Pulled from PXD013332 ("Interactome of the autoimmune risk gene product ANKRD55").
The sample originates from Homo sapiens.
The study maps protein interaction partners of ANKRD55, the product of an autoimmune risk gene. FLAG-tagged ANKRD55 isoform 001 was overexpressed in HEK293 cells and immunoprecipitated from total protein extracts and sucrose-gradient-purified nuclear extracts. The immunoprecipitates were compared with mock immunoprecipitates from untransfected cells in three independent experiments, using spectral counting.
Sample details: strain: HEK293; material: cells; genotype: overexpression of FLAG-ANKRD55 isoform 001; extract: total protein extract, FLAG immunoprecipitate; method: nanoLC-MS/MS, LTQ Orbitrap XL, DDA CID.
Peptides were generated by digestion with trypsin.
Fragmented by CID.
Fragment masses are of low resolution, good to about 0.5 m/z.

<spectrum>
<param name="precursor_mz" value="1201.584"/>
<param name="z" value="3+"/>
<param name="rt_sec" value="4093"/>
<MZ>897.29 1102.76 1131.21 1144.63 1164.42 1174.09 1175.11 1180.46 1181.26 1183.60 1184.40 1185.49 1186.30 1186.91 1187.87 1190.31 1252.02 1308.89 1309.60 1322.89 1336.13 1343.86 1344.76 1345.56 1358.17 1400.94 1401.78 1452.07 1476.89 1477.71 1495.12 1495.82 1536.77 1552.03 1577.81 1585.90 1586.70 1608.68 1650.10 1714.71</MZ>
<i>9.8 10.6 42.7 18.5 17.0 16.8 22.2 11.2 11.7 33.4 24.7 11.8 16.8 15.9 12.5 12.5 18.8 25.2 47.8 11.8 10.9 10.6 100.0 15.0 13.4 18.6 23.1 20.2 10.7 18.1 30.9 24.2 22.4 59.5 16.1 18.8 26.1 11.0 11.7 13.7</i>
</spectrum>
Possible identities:
* ASGATILSTLANLEGEETFEAAM[+15.9949]LGQAEEVVQER + a sodium ion in place of a proton (+21.982 Da) (site open) (0.40)
Fragment annotation: [(1344.76, "y24++"), (1552.03, "y28++"), (1131.21, "y20++"), (1495.12, "y27++"), (1586.70, "b31++"), (1536.77, "b30++"), (1452.07, "y26++"), (1252.02, "y22++"), (1144.63, "y10"), (1714.71, "b33++"), (1358.17, "b27++"), (1322.89, "b26++"), (1608.68, "y29++"), (1102.76, "y19++")]